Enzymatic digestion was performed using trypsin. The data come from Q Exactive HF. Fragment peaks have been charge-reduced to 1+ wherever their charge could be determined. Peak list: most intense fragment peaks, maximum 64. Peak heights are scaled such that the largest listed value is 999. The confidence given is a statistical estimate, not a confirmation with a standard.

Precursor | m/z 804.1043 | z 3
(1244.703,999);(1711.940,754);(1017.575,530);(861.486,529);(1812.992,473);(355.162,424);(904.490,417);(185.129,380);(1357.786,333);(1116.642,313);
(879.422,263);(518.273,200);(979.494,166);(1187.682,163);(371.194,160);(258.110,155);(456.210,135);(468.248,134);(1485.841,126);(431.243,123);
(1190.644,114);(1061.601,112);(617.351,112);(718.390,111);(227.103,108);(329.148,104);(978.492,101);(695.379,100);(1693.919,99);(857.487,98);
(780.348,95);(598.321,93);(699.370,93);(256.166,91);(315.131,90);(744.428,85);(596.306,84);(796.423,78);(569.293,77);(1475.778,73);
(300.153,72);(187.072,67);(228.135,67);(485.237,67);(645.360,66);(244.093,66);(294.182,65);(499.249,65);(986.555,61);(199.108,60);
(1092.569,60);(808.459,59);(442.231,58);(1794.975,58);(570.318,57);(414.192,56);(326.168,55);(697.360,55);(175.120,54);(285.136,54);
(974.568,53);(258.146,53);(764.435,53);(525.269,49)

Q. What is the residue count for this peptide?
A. Residue count: 24.

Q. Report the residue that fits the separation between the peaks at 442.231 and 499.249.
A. Gap: 57.018 | Match: glycine (G) | Residue mass: 57.021

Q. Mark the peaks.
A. 185.129 [b2] | 187.072 [internal AD] | 199.108 [internal TP] | 227.103 [internal PE] | 228.135 [internal AGV] | 244.093 [internal DAG] | 256.166 [b3] | 258.110 [internal EQ] | 258.146 [internal GVT] | 285.136 [internal HF] | 294.182 [y2] | 300.153 [internal IAD] | 315.131 [internal ADAG] | 355.162 [internal PEQ] | 371.194 [b4] | 431.243 [y3] | 442.231 [b5] | 456.210 [internal TPEQ] | 468.248 [internal PEQI] | 499.249 [b6] | 518.273 [y4] | 525.269 [internal PEQIG] | 596.306 [internal PEQIGA] | 598.321 [b7] | 699.370 [b8] | 718.390 [y6] | 796.423 [b9] | 904.490 [y8] | 1017.575 [y9] | 1116.642 [y10] | 1187.682 [y11] | 1244.703 [y12] | 1357.786 [y13] | 1485.841 [y14] | 1693.919 [y16-H2O] | 1711.940 [y16] | 1794.975 [y17-H2O] | 1812.992 [y17]

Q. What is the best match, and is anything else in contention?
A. AIADAGVTPEQIGAVIVSTVSHFK
Certainty: 0.99
Not ruled out: nothing close

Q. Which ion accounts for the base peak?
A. Ion: y12. m/z: 1244.703. Corresponds to the last 12 residues (GAVIVSTVSHFK), charge 1+.

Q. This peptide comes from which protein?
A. Beta-ketoacyl-[acyl-carrier-protein] synthase III (fabH5, A0ABY3Z6W6), residues 73 to 96.